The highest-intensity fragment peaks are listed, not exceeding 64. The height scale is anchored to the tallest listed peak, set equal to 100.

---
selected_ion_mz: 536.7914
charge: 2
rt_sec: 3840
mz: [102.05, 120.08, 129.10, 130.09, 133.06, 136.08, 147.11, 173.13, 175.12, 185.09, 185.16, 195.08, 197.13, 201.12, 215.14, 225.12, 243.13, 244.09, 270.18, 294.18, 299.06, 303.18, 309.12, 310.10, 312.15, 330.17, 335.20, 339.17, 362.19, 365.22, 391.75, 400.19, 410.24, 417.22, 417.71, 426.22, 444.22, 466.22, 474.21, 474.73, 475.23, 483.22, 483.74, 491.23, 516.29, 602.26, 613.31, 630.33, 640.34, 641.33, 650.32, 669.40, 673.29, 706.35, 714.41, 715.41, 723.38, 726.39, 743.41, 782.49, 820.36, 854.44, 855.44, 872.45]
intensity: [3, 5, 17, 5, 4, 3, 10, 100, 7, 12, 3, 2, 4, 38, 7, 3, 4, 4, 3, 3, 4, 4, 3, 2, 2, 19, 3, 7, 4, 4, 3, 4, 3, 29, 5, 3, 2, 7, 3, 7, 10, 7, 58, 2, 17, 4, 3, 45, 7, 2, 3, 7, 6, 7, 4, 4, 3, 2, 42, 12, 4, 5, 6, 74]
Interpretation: SIELNVNQR
How sure: near certain
Modifications: none; Monoisotopic mass: 1071.5673 Da; Error: +0.9 ppm; Explained intensity: 60%; Cleavages seen: 7 of 8; Protein: Pyrophosphate--fructose 6-phosphate 1-phosphotransferase (pfp, C0D566); Location: 292-300; Protein's organism: [Clostridium] asparagiforme; Observed mass: 1071.568 Da; Residues whose order the peaks leave open: S1-I2
Fragment assignments: 102.05 imm(E), 173.13 a2, 175.12 y1, 201.12 b2, 215.14 IE-CO internal, 225.12 IE-H2O internal, 243.13 IE internal, 303.18 y2, 312.15 b3-H2O, 330.17 b3, 400.19 y3-NH3, 417.22 y3, 516.29 y4, 613.31 y5-NH3, 630.33 y5, 726.39 y6-NH3, 743.41 y6, 854.44 y7-H2O, 855.44 y7-NH3, 872.45 y7

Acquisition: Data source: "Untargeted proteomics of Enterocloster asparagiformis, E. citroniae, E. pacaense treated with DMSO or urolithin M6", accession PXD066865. Sample details: material: cell lysate; treatment: vehicle (DMSO); time: 4 h. Enzyme used for proteolysis: trypsin. Source instrument: Orbitrap Fusion.